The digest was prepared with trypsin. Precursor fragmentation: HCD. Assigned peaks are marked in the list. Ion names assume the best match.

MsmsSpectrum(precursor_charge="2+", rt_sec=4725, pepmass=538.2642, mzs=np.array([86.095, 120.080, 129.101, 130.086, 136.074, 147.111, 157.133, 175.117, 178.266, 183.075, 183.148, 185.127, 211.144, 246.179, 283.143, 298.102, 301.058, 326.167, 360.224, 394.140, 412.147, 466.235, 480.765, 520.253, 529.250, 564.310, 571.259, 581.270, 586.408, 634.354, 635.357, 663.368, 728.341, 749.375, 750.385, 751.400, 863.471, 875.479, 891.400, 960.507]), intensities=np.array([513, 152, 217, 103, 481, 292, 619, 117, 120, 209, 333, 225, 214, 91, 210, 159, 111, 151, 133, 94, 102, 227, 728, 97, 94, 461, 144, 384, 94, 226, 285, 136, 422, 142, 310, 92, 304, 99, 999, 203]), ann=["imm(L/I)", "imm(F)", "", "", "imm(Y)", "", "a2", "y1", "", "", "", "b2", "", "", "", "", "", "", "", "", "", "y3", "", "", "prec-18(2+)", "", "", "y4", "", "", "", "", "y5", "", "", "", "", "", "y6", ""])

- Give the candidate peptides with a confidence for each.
  AIYFDYQR - very high, 99%

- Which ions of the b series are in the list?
  b2.

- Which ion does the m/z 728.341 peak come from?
  You are looking at y5 at m/z 728.341, which corresponds to the last 5 residues (FDYQR), charge 1+.

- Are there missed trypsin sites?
  None were missed.